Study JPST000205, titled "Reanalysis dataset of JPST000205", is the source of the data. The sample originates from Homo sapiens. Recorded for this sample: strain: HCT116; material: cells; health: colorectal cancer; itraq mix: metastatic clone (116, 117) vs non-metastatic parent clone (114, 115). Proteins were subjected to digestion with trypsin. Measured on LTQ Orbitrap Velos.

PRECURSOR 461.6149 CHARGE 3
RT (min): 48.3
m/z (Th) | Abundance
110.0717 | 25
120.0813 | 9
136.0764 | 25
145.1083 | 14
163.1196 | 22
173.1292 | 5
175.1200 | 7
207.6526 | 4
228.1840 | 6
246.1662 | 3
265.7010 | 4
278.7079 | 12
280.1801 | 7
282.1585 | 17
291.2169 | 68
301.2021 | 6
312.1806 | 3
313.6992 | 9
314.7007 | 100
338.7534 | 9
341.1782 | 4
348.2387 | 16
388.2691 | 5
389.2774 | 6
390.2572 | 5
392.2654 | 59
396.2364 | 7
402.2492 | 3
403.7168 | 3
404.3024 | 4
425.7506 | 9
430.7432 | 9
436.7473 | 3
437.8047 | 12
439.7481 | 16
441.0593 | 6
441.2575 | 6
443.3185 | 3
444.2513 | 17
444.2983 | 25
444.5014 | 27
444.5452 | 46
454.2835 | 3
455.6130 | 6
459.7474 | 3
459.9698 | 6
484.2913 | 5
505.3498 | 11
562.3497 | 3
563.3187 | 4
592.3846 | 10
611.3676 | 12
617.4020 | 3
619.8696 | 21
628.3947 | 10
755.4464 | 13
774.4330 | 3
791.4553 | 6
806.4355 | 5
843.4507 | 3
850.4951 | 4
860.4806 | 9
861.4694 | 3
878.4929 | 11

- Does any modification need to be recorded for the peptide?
  Yes. What should be reported: an iTRAQ 4-plex tag on the N-terminus and an iTRAQ 4-plex tag on K9.

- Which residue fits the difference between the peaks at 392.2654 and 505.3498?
  Observed difference: 113.0844. Matching residue: leucine or isoleucine (L/I). Residue mass: 113.0841.

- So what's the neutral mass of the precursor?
  Computed: 1381.823 Da. Method: (m/z − 1.00728) × 3.

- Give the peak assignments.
  291.2169 is y(1) +K[iTRAQ4plex] | 392.2654 is y(2) +T | 505.3498 is y(3) +I | 592.3846 is y(4) +S | 755.4464 is y(5) +Y | 207.6526 is b(2)^2+ +[iTRAQ4plex]-IR | 628.3947 is b(4) +VD | 314.7007 is b(4)^2+ | 791.4553 is b(5) +Y | 396.2364 is b(5)^2+ | 878.4929 is b(6) +S | 439.7481 is b(6)^2+ | 611.3676 is b(4)-17 | 774.4330 is b(5)-17 | 860.4806 is b(6)-18 | 861.4694 is b(6)-17 | 430.7432 is b(6)-18^2+ | 850.4951 is a(6) | 455.6130 is prec-18^3+ | 136.0764 is Y immonium

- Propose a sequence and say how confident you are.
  {"[iTRAQ4plex]-IRVDYSITK[iTRAQ4plex]": 0.99}